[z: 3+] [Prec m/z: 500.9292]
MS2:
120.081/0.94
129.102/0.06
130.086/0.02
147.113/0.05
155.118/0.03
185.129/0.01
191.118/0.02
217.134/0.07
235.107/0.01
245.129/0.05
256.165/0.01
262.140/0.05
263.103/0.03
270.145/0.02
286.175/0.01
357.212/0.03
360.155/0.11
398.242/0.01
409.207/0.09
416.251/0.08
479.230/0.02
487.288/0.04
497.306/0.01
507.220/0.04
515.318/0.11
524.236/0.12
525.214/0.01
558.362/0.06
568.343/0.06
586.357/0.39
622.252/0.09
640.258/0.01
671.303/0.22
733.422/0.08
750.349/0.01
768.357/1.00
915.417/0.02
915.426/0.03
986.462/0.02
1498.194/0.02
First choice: KTSVVAFPFDFDK
Conf.: 0.99
Theoretical neutral mass: 1499.7660 Da
Measured neutral mass: 1499.766 Da
Interpreted peaks: 768.357 y6; 120.081 imm(F); 586.357 b6; 671.303 y5; 524.236 y4; 515.318 b5; 360.155 int PFD; 409.207 y3; 622.252 int PFDFD; 733.422 b7; 416.251 b4; 217.134 int FP-CO; 558.362 a6; 568.343 b6-H2O; 129.102 y1-H2O; 262.140 y2; 147.113 y1; 245.129 int FP; 507.220 int FPFD; 357.212 int SVVA; 915.426 y7; 263.103 int FD; 986.462 y8; 130.086 y1-NH3; 286.175 int SVV; 750.349 y6-H2O; 398.242 b4-H2O; 235.107 int FD-CO; 497.306 b5-H2O

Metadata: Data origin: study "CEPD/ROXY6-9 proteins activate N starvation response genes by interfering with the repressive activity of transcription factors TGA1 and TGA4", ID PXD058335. Sample: Arabidopsis thaliana. The sample: strain: Col-0; material: root; treatment: biotin 150 µM, 1 h; extract: streptavidin pull-down of biotinylated proteins. Proteins were digested with trypsin. The instrument in this experiment was Q Exactive HF. Fragment peaks have been charge-reduced to 1+ wherever their charge could be determined.